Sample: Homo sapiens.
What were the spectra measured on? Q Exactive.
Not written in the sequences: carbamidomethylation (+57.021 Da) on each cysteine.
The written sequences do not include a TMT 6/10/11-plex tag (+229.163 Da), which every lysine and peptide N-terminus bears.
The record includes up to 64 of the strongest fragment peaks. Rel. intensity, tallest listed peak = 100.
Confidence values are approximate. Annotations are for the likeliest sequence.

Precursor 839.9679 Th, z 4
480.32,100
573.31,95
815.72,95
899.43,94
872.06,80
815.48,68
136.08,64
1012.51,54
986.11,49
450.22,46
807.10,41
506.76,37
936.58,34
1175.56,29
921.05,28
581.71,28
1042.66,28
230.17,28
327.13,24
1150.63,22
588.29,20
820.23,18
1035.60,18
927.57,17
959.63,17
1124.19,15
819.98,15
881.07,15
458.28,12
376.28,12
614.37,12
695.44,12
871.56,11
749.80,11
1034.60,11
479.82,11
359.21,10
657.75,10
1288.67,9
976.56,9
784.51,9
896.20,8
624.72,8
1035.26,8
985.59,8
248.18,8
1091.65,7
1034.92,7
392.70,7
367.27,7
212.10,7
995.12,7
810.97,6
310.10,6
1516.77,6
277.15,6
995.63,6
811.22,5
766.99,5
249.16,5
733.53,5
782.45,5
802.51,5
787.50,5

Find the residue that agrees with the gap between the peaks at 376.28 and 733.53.
Observed 357.25, residue mass 357.26, matched to lysine (K) with a TMT 6/10/11-plex tag.

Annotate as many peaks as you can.
y1 (376.28), y2 (733.53), y2 2+ (367.27), y4 (959.63), y4 2+ (480.32), y9 2+ (921.05), y9 3+ (614.37), y12 2+ (1091.65), y13 3+ (782.45), b1 (359.21), b2 (458.28), b3 (573.31), b6 (899.43), b7 (1012.51), b9 (1288.67), b11 (1516.77), y7-H3PO4 2+ (766.99), y9-H3PO4 2+ (872.06), y10-H3PO4 2+ (936.58), y10-H2O 2+ (976.56), y11-H3PO4 2+ (986.11), y12-H3PO4 2+ (1042.66), y13-H3PO4 2+ (1124.19), b16-H3PO4 2+ (1150.63), prec-H3PO4 4+ (815.48), internal PN (212.10), internal LY-CO (249.16), internal LY (277.15), internal DPN (327.13), imm(Y) (136.08), whole tag (230.17), prec-H3PO4 4+ iso1 (815.72)

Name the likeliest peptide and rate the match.
EVDPNDLYIVEPLKFS(ph)PEKK
Confidence: 0.99

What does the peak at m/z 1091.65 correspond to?
m/z: 1091.65 | Ion: y12 2+ | Description: the last 12 residues (IVEPLKFSPEKK), charge 2+